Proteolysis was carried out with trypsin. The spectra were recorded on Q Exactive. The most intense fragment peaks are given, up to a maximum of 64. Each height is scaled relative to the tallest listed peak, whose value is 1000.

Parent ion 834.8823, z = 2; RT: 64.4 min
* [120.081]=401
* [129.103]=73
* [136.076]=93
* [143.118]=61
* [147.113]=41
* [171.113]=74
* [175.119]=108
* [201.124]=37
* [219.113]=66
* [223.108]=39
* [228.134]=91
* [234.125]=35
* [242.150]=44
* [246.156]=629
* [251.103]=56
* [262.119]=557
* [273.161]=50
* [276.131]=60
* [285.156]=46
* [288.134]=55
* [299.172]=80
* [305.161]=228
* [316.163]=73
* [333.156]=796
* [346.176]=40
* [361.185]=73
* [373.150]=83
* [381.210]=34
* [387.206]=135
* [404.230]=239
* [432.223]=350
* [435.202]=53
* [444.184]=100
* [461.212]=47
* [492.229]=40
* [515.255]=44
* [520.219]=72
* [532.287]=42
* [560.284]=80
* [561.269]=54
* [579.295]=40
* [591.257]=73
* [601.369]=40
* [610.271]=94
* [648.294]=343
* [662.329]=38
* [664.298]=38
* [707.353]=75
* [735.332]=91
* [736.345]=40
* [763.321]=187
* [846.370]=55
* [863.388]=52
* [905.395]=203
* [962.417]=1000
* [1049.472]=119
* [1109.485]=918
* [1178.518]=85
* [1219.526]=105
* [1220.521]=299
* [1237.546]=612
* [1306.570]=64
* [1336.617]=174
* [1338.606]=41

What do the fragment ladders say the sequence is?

The 2+ precursor at m/z 834.8823 corresponds to a neutral mass of 1667.750 Da.

y series, C-terminal residue first, counted from water plus a proton (19.018):
y1 175.119: +156.101 = R
y2 246.156: +71.037 = A
y3 361.185: +115.029 = D
y5 561.269: +200.084 = perhaps A + E (order unknown)
y6 648.294: +87.025 = S
y7 763.321: +115.027 = D
y9 905.395: +142.074 = maybe A + A
y10 962.417: +57.022 = G
y11 1109.485: +147.068 = F
y13 1336.617: +227.132 = perhaps A + R, or L/I + N, or Q + V (order unknown)
What is left from the last y ion to MH+: 332.14 = a gap (residues unknown)

Here is the b series, read from the N-terminus and starting from a proton (1.007):
b? 262.119: +261.112 = perhaps F + N (order unknown)
b? 333.156: +71.037 = A
b? 432.223: +99.067 = V
b? 560.284: +128.061 = Q
b? 707.353: +147.069 = F
b? 1237.546: +530.193 = a gap (residues unknown)

Across the two ladders, b 1237.546 to the complement of y 561.269: 129.05 = E
Across the two ladders, b 1237.546 to the complement of y 361.185: 71.03 = A

Together the steps give <261.112>AVQFG<142.074>DSEADAR, with each open stretch written as its mass.

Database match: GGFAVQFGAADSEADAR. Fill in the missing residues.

GGF accounts for the 261.112 gap (calc. 261.111).
AA accounts for the 142.074 gap (calc. 142.074).
Peptide mass: 1667.754 Da (calculated).

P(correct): 99%
Fragment ions:
962.42	y10
1109.49	y11
333.16	b4
246.16	y2
1237.55	b13
262.12	b3
120.08	imm. F
432.22	b5
648.29	y6
1220.52	b13-NH3
404.23	a5
305.16	a4
905.40	y9
763.32	y7
1336.62	y13
175.12	y1
1219.53	b13-H2O
610.27	y12-H2O^2
228.13	VQ internal
560.28	b6
299.17	AVQ internal
707.35	b7
171.11	AV internal
361.19	y3
219.11	FA internal
143.12	AV-CO internal
561.27	y5
532.29	a6
234.13	a3